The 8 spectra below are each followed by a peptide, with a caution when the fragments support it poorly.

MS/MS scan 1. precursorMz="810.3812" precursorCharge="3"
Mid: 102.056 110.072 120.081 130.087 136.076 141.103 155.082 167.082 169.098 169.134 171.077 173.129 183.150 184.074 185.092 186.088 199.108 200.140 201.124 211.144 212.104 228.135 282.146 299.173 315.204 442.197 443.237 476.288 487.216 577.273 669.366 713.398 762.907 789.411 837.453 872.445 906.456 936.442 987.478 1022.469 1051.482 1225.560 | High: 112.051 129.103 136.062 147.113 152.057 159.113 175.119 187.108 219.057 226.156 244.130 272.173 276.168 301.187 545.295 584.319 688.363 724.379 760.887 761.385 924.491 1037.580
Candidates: {"KPS[Phospho]IAPSTTSTNLDM[Oxidation]TPDSLTR": "80%", "other": "20%"}
Explained peaks: 175.119 y1, 226.156 b2, 276.168 y2, 476.288 y4, 577.273 b5, 688.363 y6, 789.411 y7, 872.445 y8-CH4SO, 936.442 y8, 987.478 y9-CH4SO, 1051.482 y9

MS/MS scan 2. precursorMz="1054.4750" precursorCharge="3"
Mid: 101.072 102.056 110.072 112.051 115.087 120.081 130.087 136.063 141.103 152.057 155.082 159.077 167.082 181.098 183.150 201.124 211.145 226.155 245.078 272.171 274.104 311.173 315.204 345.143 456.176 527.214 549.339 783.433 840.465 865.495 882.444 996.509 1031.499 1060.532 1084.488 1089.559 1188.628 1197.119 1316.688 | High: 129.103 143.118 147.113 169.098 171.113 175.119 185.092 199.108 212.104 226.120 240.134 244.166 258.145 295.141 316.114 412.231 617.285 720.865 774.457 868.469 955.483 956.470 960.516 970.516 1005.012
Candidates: {"VASADEAALES[Phospho]PTES[Phospho]VKQVEADSAEAIKR": "55%", "VASADEAALES[Phospho]PT[Phospho]ESVKQVEADSAEAIKR": "30%", "other": "15%"}
The peaks do not settle the modification site.
Explained peaks (best match): 101.072 immonium Q, 102.056 immonium E, 143.118 a2, 171.113 b2, 175.119 y1, 240.134 b3-H2O, 258.145 b3, 274.104 internal SAD, 311.173 b4-H2O, 316.114 internal ADE, 345.143 internal ASAD, 774.457 y7, 960.516 y9, 970.516 y18-H3PO4++, 1089.559 y10, 1188.628 y11, 1316.688 y12

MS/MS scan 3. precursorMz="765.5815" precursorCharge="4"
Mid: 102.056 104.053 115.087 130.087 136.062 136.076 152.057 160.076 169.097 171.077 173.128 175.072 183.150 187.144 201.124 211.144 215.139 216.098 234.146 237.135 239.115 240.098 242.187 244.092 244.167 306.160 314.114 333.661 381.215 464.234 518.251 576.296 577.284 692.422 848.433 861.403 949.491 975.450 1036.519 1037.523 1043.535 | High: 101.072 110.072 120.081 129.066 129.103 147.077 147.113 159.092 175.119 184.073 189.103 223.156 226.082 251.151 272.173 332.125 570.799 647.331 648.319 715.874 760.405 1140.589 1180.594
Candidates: {"SSS[Phospho]FDC[Carbamidomethyl]GDARPSTSQQQPPWHIEFSK": "25%", "SSSFDC[Carbamidomethyl]GDARPSTS[Phospho]QQQPPWHIEFSK": "25%", "SSSFDC[Carbamidomethyl]GDARPS[Phospho]TSQQQPPWHIEFSK": "20%", "SSSFDC[Carbamidomethyl]GDARPST[Phospho]SQQQPPWHIEFSK": "15%", "other": "15%"}
The peaks do not settle the modification site.
Explained peaks (best match): 101.072 immonium Q, 102.056 immonium E, 110.072 immonium H, 120.081 immonium F, 129.103 y1-H2O, 130.087 y1-NH3, 147.077 a2, 147.113 y1, 159.092 immonium W, 175.072 b2, 234.146 y2, 244.092 b3-H3PO4, 381.215 y3, 518.251 internal PPWH, 570.799 y9++, 760.405 y6, 1043.535 y8, 1140.589 y9

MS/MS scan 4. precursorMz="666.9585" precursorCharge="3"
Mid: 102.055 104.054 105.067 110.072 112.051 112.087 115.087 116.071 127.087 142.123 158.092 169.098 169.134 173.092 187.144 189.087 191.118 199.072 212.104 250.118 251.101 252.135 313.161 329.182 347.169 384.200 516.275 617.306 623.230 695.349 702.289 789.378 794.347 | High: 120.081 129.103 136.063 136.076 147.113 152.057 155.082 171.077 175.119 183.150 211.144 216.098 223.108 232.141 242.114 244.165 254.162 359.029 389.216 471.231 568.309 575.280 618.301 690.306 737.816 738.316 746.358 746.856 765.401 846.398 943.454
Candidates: {"RPS[Phospho]AMSTSTGPGVDADVDR": "50%", "RPSAMS[Phospho]TSTGPGVDADVDR": "25%", "RPSAMSTS[Phospho]TGPGVDADVDR": "10%", "RPSAMST[Phospho]STGPGVDADVDR": "5%"}
The peaks do not settle the modification site.
Explained peaks (best match): 104.054 immonium M, 112.087 immonium R-NH3, 158.092 y1-NH3, 175.119 y1, 254.162 b2, 389.216 y3, 575.280 y5, 623.230 b5, 690.306 y6, 789.378 y7, 846.398 y8, 943.454 y9

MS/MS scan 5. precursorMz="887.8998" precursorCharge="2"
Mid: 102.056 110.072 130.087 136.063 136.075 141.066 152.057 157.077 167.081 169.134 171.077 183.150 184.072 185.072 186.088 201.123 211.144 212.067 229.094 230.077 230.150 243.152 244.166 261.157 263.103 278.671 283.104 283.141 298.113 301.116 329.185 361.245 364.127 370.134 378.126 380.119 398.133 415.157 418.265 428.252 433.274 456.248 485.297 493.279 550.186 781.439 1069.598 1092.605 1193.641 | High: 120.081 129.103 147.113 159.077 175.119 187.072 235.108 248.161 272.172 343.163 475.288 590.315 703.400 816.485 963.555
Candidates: {"DANNS[Phospho]TEFILDGGITK": "98%"}
Chemical formula: C72H116N19O31P
Mass error: +1.6 ppm
Stretches of unproven order: D1-A2
Explained peaks: 102.056 immonium E, 120.081 immonium F, 129.103 y1-H2O, 130.087 y1-NH3, 147.113 y1, 159.077 a2, 186.088 internal AN, 187.072 b2, 229.094 internal NN, 230.077 internal DGG, 230.150 y2-H2O, 248.161 y2, 283.104 b3-H2O, 301.116 b3, 329.185 internal GGIT, 343.163 internal LDGG, 361.245 y3, 398.133 b4-NH3, 415.157 b4, 418.265 y4, 475.288 y5, 590.315 y6, 703.400 y7, 816.485 y8, 963.555 y9, 1092.605 y10, 1193.641 y11

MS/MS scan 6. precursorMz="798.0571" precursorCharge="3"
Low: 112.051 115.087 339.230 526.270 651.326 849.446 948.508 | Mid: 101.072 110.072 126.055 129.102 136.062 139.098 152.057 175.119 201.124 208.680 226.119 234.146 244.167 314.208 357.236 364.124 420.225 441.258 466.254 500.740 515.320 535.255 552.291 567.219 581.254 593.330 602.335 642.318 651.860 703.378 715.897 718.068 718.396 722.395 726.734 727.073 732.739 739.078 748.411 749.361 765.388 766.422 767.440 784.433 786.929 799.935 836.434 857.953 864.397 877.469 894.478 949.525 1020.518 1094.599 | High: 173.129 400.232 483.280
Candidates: {"SRRT[Phospho]PPPQSLTVQPVTS[Phospho]PQR": "65%", "S[Phospho]RRTPPPQSLTVQPVTS[Phospho]PQR": "20%", "other": "15%"}
The peaks do not settle the modification site.
Explained peaks (best match): 101.072 immonium Q, 173.129 internal SL-CO, 175.119 y1, 201.124 internal SL, 226.119 internal PQ, 314.208 internal LTV, 400.232 y3, 420.225 internal PPPQ, 483.280 b4-H3PO4, 500.740 b8++, 535.255 b9-H2O++, 567.219 y4, 581.254 b4, 602.335 b11-H3PO4++, 642.318 b11-H2O++, 651.326 b11++, 651.860 b12-H3PO4++, 715.897 b13-H3PO4++, 765.388 p-H3PO4+++, 766.422 y7-H3PO4, 864.397 y7, 894.478 y8-H3PO4, 1094.599 y10-H3PO4

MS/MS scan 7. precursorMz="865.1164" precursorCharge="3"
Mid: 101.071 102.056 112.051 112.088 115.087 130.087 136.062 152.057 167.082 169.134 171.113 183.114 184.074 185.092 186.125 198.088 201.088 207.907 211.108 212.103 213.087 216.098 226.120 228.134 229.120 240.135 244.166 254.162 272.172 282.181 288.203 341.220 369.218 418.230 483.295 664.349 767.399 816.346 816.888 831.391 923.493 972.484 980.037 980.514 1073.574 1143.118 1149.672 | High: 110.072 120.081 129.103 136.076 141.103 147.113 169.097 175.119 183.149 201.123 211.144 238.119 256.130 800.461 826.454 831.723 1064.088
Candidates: {"IPASPAISTSALYSPRT[Phospho]PLSAASVR": "40%", "IPASPAISTSALYS[Phospho]PRTPLSAASVR": "30%", "IPASPAISTS[Phospho]ALYSPRTPLSAASVR": "5%", "IPASPAIS[Phospho]TSALYSPRTPLSAASVR": "5%", "other": "20%"}
The peaks do not settle the modification site.
Explained peaks (best match): 112.088 immonium R-NH3, 136.076 immonium Y, 175.119 y1, 183.149 a2, 211.144 b2, 238.119 internal PAS-H2O, 256.130 internal PAS, 282.181 b3, 800.461 y8, 923.493 y18-H3PO4++, 972.484 y18++, 980.037 y19-H3PO4++, 1064.088 y21-H3PO4++, 1143.118 y23-H3PO4++

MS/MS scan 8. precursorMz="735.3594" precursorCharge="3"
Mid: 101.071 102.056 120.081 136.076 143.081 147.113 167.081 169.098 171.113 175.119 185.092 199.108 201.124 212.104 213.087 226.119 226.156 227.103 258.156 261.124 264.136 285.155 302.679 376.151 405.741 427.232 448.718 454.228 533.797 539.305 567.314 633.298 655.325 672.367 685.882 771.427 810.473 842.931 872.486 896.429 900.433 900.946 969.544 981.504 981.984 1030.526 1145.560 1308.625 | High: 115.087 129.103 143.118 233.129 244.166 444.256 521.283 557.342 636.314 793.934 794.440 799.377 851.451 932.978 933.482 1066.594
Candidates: {"GLNPDASLSPSSST[Phospho]PNLEIPK": "25%", "GLNPDASLS[Phospho]PSSSTPNLEIPK": "20%", "GLNPDASLSPSSS[Phospho]TPNLEIPK": "20%", "GLNPDASLSPSS[Phospho]STPNLEIPK": "10%", "other": "25%"}
The peaks do not settle the modification site.
Explained peaks (best match): 102.056 immonium E, 129.103 y1-H2O, 143.118 a2, 147.113 y1, 171.113 b2, 226.156 y2-H2O, 244.166 y2, 285.155 b3, 405.741 y7++, 810.473 y7

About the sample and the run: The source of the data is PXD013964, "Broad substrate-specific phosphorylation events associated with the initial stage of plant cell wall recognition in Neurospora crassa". The biological material was derived from Neurospora crassa. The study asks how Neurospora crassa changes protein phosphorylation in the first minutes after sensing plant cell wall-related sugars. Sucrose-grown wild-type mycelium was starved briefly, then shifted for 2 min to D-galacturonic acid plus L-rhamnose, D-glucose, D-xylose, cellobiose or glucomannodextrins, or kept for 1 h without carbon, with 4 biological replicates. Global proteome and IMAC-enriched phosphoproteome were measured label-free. Enzyme: trypsin. The instrument used was Q Exactive.